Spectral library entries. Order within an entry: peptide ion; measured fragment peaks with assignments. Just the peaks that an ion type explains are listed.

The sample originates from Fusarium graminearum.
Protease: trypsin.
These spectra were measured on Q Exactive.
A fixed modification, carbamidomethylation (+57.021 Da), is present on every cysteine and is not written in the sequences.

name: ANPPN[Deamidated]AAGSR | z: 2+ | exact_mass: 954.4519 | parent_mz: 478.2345
Peak m/z	I(rel)	label
70.066	55	Imm-P
112.088	2	Imm-R-NH3
158.093	3	a(2)
167.118	1	internal PP-CO
169.061	8	b(2)-NH3
175.119	4	y(1)
186.088	17	b(2)
195.112	3	internal PP
213.088	4	internal PN[Deamidated]
255.145	1	a(3)
284.124	2	internal PN[Deamidated]A
310.140	17	internal PPN[Deamidated]
319.172	1	y(3)
337.168	57	y(7) 2+
362.185	2	b(4)-H2O
385.694	100	y(8) 2+
390.209	4	y(4)
444.223	1	y(5)-NH3
461.248	30	y(5)
559.253	2	y(6)-NH3
576.276	27	y(6)
655.318	2	y(7)-H2O
673.329	35	y(7)
770.383	4	y(8)
$$$$
P(correct): 99%

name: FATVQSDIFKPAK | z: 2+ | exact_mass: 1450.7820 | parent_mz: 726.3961
Peak m/z	I(rel)	label
101.072	13	Imm-Q
120.081	83	Imm-F
129.103	55	y(1)-H2O
130.087	10	y(1)-NH3
147.113	26	y(1)
173.092	10	internal AT
191.118	45	a(2)
201.123	25	y(2)-NH3
218.150	14	y(2)
219.113	67	b(2)
228.135	14	internal VQ
276.171	34	internal FK
297.192	10	y(3)-H2O
302.151	72	b(3)-H2O
315.203	100	y(3)
316.151	19	internal SDI
320.161	63	b(3)
331.126	14	internal QSD
373.225	19	internal FKP
401.219	25	b(4)-H2O
443.298	28	y(4)
444.211	17	internal QSDI
463.219	12	internal SDIF
508.282	14	y(9)-H2O 2+
508.778	19	y(9)-NH3 2+
590.370	16	y(5)
617.352	12	y(11) 2+
703.448	13	y(6)
818.474	18	y(7)
905.511	61	y(8)
1015.565	15	y(9)-H2O
1016.546	32	y(9)-NH3
1033.570	55	y(9)
1132.643	19	y(10)
1233.693	16	y(11)
$$$$
P(correct): 99%

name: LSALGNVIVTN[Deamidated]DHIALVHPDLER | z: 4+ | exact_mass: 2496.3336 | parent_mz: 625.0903
Peak m/z	I(rel)	label
172.072	31	internal GN
173.129	21	a(2)
175.120	18	y(1)
183.113	45	b(2)-H2O
185.130	12	internal AL
185.165	28	internal VI-CO
186.124	14	internal NV-CO
201.124	23	b(2)
213.160	18	internal VI
214.119	10	internal NV
254.150	60	b(3)-H2O
271.140	42	internal GNV
272.163	16	b(3)
285.156	15	internal LGN
417.247	29	y(3)
469.167	12	internal TN[Deamidated]DH
532.276	11	y(4)
544.277	17	y(14) 3+
629.326	91	y(5)
650.363	25	y(11) 2+
707.881	21	y(12) 2+
765.390	26	y(13) 2+
765.893	28	y(13) 2+ isotope
766.385	86	y(6)
806.911	10	y(14)-H2O 2+
807.411	14	y(14)-NH3 2+
815.917	53	y(14) 2+
816.415	60	y(14) 2+ isotope
865.451	100	y(7)
921.992	34	y(16) 2+
978.539	37	y(8)
1049.576	97	y(9)
1162.666	29	y(10)
$$$$
P(correct): 98%